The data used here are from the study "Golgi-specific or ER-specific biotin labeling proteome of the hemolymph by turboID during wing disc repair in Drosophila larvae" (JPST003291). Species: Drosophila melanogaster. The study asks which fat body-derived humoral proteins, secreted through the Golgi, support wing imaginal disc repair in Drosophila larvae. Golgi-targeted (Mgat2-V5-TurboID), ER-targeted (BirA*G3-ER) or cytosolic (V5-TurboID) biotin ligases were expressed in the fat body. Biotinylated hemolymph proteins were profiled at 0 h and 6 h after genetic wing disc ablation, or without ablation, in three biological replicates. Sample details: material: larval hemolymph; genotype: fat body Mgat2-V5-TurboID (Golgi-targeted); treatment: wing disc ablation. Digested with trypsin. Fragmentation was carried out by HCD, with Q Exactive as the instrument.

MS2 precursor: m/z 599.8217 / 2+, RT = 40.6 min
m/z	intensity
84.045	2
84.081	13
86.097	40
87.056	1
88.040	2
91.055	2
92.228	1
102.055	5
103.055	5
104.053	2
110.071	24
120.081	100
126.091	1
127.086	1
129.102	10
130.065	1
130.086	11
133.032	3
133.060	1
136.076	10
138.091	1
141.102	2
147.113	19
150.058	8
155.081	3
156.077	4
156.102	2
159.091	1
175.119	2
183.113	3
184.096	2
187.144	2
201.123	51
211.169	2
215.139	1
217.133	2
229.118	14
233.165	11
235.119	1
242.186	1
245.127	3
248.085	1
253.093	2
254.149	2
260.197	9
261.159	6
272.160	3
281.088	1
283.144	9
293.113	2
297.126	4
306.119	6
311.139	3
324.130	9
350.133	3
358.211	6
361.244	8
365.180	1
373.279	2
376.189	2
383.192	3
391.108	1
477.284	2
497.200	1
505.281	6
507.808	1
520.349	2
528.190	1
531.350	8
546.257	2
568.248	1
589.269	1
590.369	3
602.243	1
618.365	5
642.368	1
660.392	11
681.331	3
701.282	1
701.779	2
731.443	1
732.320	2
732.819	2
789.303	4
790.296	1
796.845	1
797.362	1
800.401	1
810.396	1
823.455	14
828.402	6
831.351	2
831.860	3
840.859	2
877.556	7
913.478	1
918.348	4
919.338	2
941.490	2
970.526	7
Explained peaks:
147.113	y1 +K
260.197	y2 +I
361.244	y3 +T
531.350	y5 +GI
660.392	y6 +E
823.455	y7 +Y
970.526	y8 +F
229.118	b2 +DL
376.189	b3 +F
129.102	y1-H2O
130.086	y1-NH3
242.186	y2-H2O
88.040	a1
201.123	a2
187.144	internal-IT-CO
215.139	internal-IT
233.165	internal-LF-CO
254.149	internal-GIT-H2O
261.159	internal-LF
272.160	internal-GIT
283.144	internal-FY-CO
293.113	internal-YE
311.139	internal-FY
350.133	internal-YEG
497.200	internal-FYEG
84.045	imm. E-H2O
84.081	imm. K-NH3
86.097	imm. L/I
102.055	imm. E
120.081	imm. F
136.076	imm. Y
Proposed sequence: DLFYEGITIK, probability 99%
Chemical formula: C57H87N11O17
Calculated mass: 1197.6281 Da
Matched intensity: 66%
Cleavages seen: 7 of 9
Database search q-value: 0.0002
From protein: Larval serum protein 1 gamma chain (Lsp1gamma, P11997)
Position in protein: 504-513
Species: Drosophila melanogaster
Residues whose order the peaks leave open: D1-L2, G6-I7